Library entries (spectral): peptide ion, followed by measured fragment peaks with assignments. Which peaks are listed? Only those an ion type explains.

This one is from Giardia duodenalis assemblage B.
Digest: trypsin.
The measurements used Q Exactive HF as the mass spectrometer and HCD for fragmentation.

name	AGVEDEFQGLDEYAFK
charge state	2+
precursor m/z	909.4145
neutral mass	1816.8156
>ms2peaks
129.067 7 = b2
129.102 32 = y1-18
130.086 13 = y1-17
136.076 10 = imm(Y)
147.113 30 = y1
157.097 12 = GV internal
200.140 6 = a3
201.124 7 = VE-28 internal
227.066 10 = ED-18 internal
228.134 47 = b3
229.117 12 = VE internal
245.076 24 = ED internal
276.134 11 = FQ internal
286.140 11 = GVE internal
294.180 35 = y2
329.181 12 = a4
339.165 8 = b4-18
344.146 12 = VED internal
356.108 12 = EDE-18 internal
357.176 16 = b4
365.218 42 = y3
374.120 16 = EDE internal
392.147 6 = DEF internal
454.191 18 = b5-18
472.203 14 = b5
528.281 32 = y4
573.253 8 = a6
583.237 12 = b6-18
601.246 12 = b6
639.313 8 = y5-18
657.324 30 = y5
748.315 7 = b7
772.350 34 = y6
885.432 15 = y7
942.456 100 = y8
1052.499 9 = y9-18
1053.489 44 = y9-17
1070.515 27 = y9
1217.582 53 = y10
1346.625 20 = y11
1461.653 30 = y12
1590.688 13 = y13
$$$$
How sure: firm

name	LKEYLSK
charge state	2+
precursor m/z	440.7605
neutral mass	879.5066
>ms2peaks
84.045 8 = imm(E-18)
84.081 25 = imm(K-17)
86.097 63 = imm(L/I)
102.056 2 = imm(E)
129.102 100 = y1-18
130.086 7 = y1-17
136.076 7 = imm(Y)
147.113 10 = y1
216.134 5 = y2-18
225.160 3 = b2-17
234.145 16 = y2
242.186 5 = b2
347.227 7 = y3
371.229 3 = b3
375.704 7 = y6-17(2+)
384.218 14 = y6(2+)
406.196 2 = EYL internal
431.754 3 = p-18(2+)
510.289 7 = y4
534.292 2 = b4
621.330 7 = y5-18
639.334 25 = y5
767.429 10 = y6
$$$$
How sure: firm

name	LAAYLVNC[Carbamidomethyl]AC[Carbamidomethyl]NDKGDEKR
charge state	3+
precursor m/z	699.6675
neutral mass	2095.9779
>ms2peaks
157.133 56 = a2
175.119 28 = y1
185.128 99 = b2
185.165 9 = LV-28 internal
207.113 27 = AY-28 internal
213.160 5 = LV internal
235.107 29 = AY internal
249.159 12 = YL-28 internal
256.165 58 = b3
275.081 8 = NC[Carbamidomethyl] internal
277.153 12 = YL internal
303.214 28 = y2
306.144 19 = AAY internal
346.118 5 = NC[Carbamidomethyl]A internal
348.191 27 = AYL internal
391.233 22 = a4
419.227 23 = b4
432.256 23 = y3
547.283 4 = y4
561.254 8 = y9(2+)
596.772 8 = y10(2+)
604.305 19 = y5
676.786 23 = y11(2+)
724.805 6 = y12-18(2+)
725.299 20 = y12-17(2+)
732.398 30 = y6
733.809 87 = y12(2+)
774.337 6 = y13-18(2+)
774.827 14 = y13-17(2+)
783.342 100 = y13(2+)
831.378 9 = y14-17(2+)
839.884 79 = y14(2+)
847.426 8 = y7
912.898 7 = y15-17(2+)
921.417 43 = y15(2+)
947.927 7 = y16-18(2+)
948.428 14 = y16-17(2+)
956.935 59 = y16(2+)
961.477 10 = y8
992.455 19 = y17(2+)
1121.499 18 = y9
1192.534 14 = y10
1352.569 9 = y11
1449.573 5 = y12-17
1466.598 16 = y12
1565.673 5 = y13
$$$$
How sure: firm

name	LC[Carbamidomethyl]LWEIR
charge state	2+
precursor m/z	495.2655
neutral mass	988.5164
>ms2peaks
84.045 3 = imm(E-18)
86.097 100 = imm(L/I)
102.055 3 = imm(E)
133.043 6 = imm(C(cam))
158.093 4 = y1-17
159.091 3 = imm(W)
175.119 11 = y1
246.127 17 = a2
271.177 3 = y2-17
274.122 26 = b2
288.203 19 = y2
300.170 3 = LW internal
316.130 1 = WE internal
387.204 2 = b3
399.234 1 = y3-18
417.245 7 = y3
429.211 2 = LWE internal
586.302 1 = y4-17
603.325 26 = y4
716.409 38 = y5
876.438 12 = y6
$$$$
How sure: firm